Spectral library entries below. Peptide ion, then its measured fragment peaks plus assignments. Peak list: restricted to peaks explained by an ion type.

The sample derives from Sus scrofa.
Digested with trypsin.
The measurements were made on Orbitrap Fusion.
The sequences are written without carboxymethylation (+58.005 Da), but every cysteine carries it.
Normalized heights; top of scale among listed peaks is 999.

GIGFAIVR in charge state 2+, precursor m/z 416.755
120.081	82	Imm-F
143.118	999	a2
157.134	12	AI-28 internal
158.092	11	y1-17
171.113	117	b2
175.119	121	y1
177.102	112	GF-28 internal
185.128	10	AI internal
205.097	34	GF internal
228.134	68	b3
257.161	59	y2-17
274.188	49	y2
276.134	84	GFA internal
347.208	21	a4
370.245	22	y3-17
375.205	11	b4
387.271	109	y3
389.219	36	IGFA internal
407.751	128	p-18^2
441.282	15	y4-17
458.309	342	y4
605.376	102	y5
645.374	22	y6-17
662.398	931	y6
Conf.: almost certain, 99%

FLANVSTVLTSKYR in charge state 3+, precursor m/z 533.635
136.075	765	Imm-Y
175.119	114	y1
233.165	742	a2
261.160	256	b2
527.800	242	y9^2
553.311	135	y4
577.332	221	y10^2
634.356	201	y11^2
654.357	333	y5
660.862	127	y12-18^2
669.875	999	y12^2
726.418	122	y13^2
726.918	135	y13^2 iso1
767.442	365	y6
866.512	159	y7
967.562	179	y8
1054.592	427	y9
Conf.: almost certain, 99%

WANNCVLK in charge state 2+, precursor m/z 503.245
129.102	251	y1-18
130.086	177	y1-17
147.113	355	y1
159.092	999	Imm-W
230.128	320	a2
258.124	161	b2
260.197	208	y2
355.140	58	b3-17
359.267	68	y3
390.109	45	NNC internal
489.176	89	NNCV internal
494.732	640	p-17^2
520.281	94	y4
630.198	66	b5-17
634.323	165	y5
729.267	64	b6-17
731.337	106	y6-17
748.365	742	y6
802.384	60	y7-17
819.401	979	y7
Conf.: almost certain, 99%

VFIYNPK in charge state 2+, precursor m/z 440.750
120.081	742	Imm-F
129.102	69	y1-18
130.086	21	y1-17
136.076	34	Imm-Y
147.113	67	y1
212.104	16	NP internal
219.149	999	a2
226.155	116	y2-18
233.165	150	FI-28 internal
244.165	773	y2
247.144	266	b2
249.160	54	IY-28 internal
250.118	17	YN-28 internal
261.160	73	FI internal
277.155	67	IY internal
278.114	62	YN internal
317.682	10	y5^2
340.199	15	y3-18
341.182	145	y3-17
358.209	272	y3
391.199	84	IYN internal
424.223	30	FIY internal
504.245	39	y4-17
521.272	461	y4
538.265	33	FIYN internal
617.331	17	y5-17
634.355	857	y5
781.423	306	y6
Conf.: almost certain, 99%